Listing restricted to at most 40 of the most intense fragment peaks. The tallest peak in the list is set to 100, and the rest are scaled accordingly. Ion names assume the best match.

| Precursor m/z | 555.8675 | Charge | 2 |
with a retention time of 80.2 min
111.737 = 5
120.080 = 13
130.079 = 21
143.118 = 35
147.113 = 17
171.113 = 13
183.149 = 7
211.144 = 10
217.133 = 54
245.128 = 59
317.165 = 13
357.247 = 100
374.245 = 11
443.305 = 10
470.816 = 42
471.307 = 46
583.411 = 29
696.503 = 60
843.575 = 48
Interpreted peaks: 147.113 -> y1+, 357.247 -> y3+, 696.503 -> y6+, 843.575 -> y7+, 470.816 -> y8++, 171.113 -> b2+, 143.118 -> a2+, 183.149 -> internal IP-CO, 211.144 -> internal IP, 217.133 -> internal PF-CO, 245.128 -> internal PF, 374.245 -> internal FII, 120.080 -> F immonium
Top hit: AVPFIIIPLK
Assignment confidence: 99%
Elemental formula: C57H95N11O11 | Calculated mass: 1109.7213 Da | Error: -0.7 ppm | Matched intensity: 79% | Backbone bonds with an ion: 5 of 9 | Observed mass: 1109.720 Da

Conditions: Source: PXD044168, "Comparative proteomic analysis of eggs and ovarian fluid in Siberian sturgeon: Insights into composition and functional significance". The analysed material came from Acipenser baerii. Digestion enzyme: trypsin. Acquired on Orbitrap Exploris 480.